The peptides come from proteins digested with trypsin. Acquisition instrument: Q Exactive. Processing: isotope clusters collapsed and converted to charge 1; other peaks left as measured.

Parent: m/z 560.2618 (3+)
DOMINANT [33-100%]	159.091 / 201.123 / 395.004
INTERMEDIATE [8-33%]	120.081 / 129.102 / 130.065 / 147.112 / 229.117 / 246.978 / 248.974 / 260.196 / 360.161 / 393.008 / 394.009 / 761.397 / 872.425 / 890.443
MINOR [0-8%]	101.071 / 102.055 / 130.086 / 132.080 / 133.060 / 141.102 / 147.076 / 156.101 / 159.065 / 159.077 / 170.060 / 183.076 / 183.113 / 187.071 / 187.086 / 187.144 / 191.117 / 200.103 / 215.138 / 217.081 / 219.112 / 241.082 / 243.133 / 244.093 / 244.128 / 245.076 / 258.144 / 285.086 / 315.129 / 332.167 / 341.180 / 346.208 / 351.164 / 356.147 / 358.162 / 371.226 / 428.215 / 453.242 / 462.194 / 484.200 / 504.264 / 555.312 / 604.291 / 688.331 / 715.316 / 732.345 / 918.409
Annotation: y1 +K 147.112, y3 +AQ 346.208, y5 +EE 604.291, y6 +Q 732.345, y8 +DA 918.409, b2 +FA 219.112, b4 +DQ 462.194, y1-H2O 129.102, y1-NH3 130.086, y2-NH3 258.144, y6-NH3 715.316, y6-NH3++ 358.162, a2 191.117, imm. Q 101.071, imm. E 102.055, imm. F 120.081, imm. W 159.091
Top hit: FADQLWDAQEEAQK, probability 99%
Molecular formula: C74H107N19O26
Backbone bonds with an ion: 7 of 13
Protein match: Endonuclease LCL3 (DASC09_028880, A0AAV5QN32)
Protein positions: 597-610
Observed mass: 1677.764 Da
Order taken from the database: F1-A2, D3-Q4, L5-W6, D7-A8, A12-Q13